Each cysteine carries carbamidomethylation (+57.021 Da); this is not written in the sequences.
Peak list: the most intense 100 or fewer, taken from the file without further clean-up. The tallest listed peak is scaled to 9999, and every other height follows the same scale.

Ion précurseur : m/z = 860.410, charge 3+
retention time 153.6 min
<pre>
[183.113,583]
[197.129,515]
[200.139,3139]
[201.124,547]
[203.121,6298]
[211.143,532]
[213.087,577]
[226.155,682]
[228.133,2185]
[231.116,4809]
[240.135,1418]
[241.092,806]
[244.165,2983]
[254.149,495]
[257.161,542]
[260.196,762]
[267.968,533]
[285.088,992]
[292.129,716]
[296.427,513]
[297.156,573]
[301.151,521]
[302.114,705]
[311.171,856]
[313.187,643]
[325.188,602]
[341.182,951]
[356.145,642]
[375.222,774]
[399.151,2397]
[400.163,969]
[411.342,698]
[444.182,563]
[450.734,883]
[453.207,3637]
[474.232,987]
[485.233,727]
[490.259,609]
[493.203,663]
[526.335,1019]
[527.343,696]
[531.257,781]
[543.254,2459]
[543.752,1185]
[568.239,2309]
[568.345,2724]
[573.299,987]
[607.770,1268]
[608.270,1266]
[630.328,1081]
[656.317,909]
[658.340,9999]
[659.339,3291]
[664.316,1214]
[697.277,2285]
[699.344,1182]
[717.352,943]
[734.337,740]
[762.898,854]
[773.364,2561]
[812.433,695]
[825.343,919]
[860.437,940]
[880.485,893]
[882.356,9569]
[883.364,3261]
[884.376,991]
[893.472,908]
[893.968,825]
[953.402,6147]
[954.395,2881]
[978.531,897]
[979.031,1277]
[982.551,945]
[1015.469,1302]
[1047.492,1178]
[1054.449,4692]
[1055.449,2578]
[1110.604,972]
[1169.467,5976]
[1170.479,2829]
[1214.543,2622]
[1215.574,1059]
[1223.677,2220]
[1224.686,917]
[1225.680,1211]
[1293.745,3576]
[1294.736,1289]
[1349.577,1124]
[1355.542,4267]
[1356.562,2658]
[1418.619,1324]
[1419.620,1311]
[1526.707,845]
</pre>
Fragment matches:
| m/z | ion |
|---|---|
| 453.207 | y3 |
| 568.239 | y4 |
| 697.277 | y5 |
| 825.343 | y6 |
| 882.356 | y7 |
| 953.402 | y8 |
| 1054.449 | y9 |
| 1169.467 | y10 |
| 1355.542 | y11 |
| 231.116 | b2 |
| 630.328 | b6 |
| 1110.604 | b11 |
| 1223.677 | b12 |
| 762.898 | b14^2 |
| 203.121 | a2 |
| 197.129 | internal PV |
| 200.139 | internal NL-CO |
| 226.155 | internal KP |
| 228.133 | internal NL |
| 301.151 | internal DGK |
| 302.114 | internal WD |
| 311.171 | internal PVN |
| 883.364 | y7 M+1 |
| 1055.449 | y9 M+1 |
| 1170.479 | y10 M+1 |
| 1224.686 | b12 M+1 |
| 1225.680 | b12 M+2 |
Peptide: VMVDGKPVNLGLWDTAGQEDYDR with an M+1 precursor
Match confidence: probable
Modified residues: none | Molecular formula: C112H172N30O38S | Calculated monoisotopic mass: 2577.2170 Da | Intensity explained: 46% | Bond coverage: 12 of 22 | Measured neutral mass: 2578.208 Da (M+1 peak)

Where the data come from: Sample from Homo sapiens. Sample details: material: colon mucosa biopsy (sigmoid); clinical group: healthy control; method: nanoLC C18, Q Exactive Plus, positive DDA, label-free. MS/MS fragmentation: HCD.